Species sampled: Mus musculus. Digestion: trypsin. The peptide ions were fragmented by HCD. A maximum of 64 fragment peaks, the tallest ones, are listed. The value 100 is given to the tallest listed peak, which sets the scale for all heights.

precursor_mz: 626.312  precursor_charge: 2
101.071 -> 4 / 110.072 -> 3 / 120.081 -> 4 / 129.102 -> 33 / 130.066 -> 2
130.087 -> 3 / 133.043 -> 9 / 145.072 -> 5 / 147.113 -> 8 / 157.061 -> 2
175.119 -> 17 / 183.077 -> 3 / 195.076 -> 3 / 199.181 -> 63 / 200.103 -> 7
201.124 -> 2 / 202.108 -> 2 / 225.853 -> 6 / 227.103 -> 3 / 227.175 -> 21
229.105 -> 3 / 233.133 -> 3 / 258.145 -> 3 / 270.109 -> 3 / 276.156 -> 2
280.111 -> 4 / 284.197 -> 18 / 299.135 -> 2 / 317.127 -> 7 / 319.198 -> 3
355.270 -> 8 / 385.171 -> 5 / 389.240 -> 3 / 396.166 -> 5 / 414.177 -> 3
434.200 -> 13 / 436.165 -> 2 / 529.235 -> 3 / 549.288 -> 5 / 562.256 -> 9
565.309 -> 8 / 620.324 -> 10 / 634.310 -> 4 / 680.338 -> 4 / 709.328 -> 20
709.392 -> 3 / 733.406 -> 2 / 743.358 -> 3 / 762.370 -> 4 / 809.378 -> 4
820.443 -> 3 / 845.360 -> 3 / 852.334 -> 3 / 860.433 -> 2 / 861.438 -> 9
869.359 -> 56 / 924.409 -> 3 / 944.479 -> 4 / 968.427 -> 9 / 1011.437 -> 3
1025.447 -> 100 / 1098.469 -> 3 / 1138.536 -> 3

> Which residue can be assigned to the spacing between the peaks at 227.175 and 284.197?
The two peaks differ by 57.022; this matches glycine (G), residue mass 57.021.

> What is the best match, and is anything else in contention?
LIGVC(cam)FQGSDR
How sure: 0.99

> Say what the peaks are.
mz,ion
101.07,immonium Q
120.08,immonium F
133.04,immonium C(cam)
175.12,y1+
199.18,a2+
227.18,b2+
284.20,b3+
317.13,GVC(cam) internal
434.20,y4+
436.17,C(cam)FQ internal
562.26,y5+
709.33,y6+
852.33,y7-NH3+
869.36,y7+
968.43,y8+
1025.45,y9+
1138.54,y10+

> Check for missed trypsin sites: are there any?
No.

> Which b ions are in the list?
b2 and b3.

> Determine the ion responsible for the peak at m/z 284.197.
The identity of the m/z 284.197 peak is b3+: the first 3 residues (LIG), charge 1+.

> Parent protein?
Tyrosine-protein kinase receptor UFO (Axl, Q00993), residues 594 to 604.